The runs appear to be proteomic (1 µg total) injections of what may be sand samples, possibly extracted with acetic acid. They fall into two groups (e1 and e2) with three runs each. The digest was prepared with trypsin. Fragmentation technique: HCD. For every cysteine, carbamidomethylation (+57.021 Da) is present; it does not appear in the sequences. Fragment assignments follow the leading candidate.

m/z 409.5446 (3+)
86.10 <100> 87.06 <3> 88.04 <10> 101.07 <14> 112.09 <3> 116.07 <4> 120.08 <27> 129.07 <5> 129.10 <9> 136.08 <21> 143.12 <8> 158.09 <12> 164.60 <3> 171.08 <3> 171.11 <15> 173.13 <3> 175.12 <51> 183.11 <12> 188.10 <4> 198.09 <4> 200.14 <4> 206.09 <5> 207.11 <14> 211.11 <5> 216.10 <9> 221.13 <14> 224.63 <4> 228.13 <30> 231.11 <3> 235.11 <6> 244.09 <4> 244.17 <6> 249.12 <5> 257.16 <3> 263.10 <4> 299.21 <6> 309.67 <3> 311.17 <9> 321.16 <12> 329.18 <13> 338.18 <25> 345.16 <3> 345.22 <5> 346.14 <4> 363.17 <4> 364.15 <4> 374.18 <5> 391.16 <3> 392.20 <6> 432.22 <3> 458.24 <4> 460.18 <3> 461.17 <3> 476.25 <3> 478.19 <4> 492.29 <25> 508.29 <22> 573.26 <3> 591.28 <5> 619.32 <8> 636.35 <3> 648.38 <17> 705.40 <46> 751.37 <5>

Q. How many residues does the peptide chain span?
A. Length: 10 residues.

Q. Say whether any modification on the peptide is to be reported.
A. No, none to report.

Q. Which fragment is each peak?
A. L/I immonium at 86.10, N immonium at 87.06, D immonium at 88.04, Q immonium at 101.07, R-NH3 immonium at 112.09, F immonium at 120.08, Y immonium at 136.08, int(VA-CO) at 143.12, y1-NH3 at 158.09, int(VA) at 171.11, y1 at 175.12, int(NT-CO) at 188.10, int(NT-H2O) at 198.09, a2 at 200.14, int(AY-CO) at 207.11, b2-NH3 at 211.11, int(NT) at 216.10, int(TF-CO) at 221.13, b2 at 228.13, int(TF-H2O) at 231.11, int(AY) at 235.11, int(DQ) at 244.09, int(TF) at 249.12, int(FD) at 263.10, b3-H2O at 311.17, y2-NH3 at 321.16, b3 at 329.18, y2 at 338.18, int(NTF-H2O) at 345.16, int(TFD-H2O) at 346.14, int(NTF) at 363.17, int(TFD) at 364.15, int(FDQ) at 391.16, y3-NH3 at 392.20, b4-H2O at 458.24, b4 at 476.25, int(NTFD) at 478.19, y4 at 508.29, b5 at 591.28, y5-NH3 at 619.32, y5 at 636.35, y6 at 751.37

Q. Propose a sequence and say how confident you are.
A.
#1 INTFDQVAYR (prob. 0.99)

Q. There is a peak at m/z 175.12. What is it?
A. The peak at m/z 175.12 is y1: the last residue (R), charge 1+.

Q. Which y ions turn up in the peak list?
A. y1, y2, y4, y5 and y6.

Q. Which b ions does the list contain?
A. b2, b3, b4 and b5.